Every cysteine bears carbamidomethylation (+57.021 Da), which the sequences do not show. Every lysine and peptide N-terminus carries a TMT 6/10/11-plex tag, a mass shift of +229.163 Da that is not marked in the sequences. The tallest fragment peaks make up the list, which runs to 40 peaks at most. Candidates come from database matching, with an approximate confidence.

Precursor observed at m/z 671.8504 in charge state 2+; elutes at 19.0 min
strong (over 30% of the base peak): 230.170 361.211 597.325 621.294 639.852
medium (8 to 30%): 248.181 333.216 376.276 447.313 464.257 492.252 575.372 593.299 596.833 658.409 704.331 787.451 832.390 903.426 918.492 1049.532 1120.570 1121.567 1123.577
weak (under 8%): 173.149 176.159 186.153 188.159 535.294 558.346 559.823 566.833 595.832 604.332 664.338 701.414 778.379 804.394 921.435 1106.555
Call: MMEM[Oxidation]QAK (confidence 99%)
PTMs: oxidation on M4
Elemental formula: C50[13C]8H101N11[15N]2O16S3
Monoisotopic mass: 1341.6860 Da
Precursor error: +0.1 ppm
Explained intensity: 70%
Measured neutral mass: 1341.686 Da
Order not fixed by the main ion series: none
Identified fragments:
  376.276 y1
  447.313 y2
  575.372 y3
  361.211 b1
  492.252 b2
  621.294 b3
  558.346 y3-NH3
  658.409 y4-CH4SO
  787.451 y5-CH4SO
  918.492 y6-CH4SO
  704.331 b4-CH4SO
  832.390 b5-CH4SO
  903.426 b6-CH4SO
  333.216 a1
  464.257 a2
  593.299 a3
  639.852 parent-CH4SO²⁺
  230.170 intact tag

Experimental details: Biological source: Rattus norvegicus. enzyme=trypsin. Instrument: Orbitrap Fusion; fragmentation: HCD.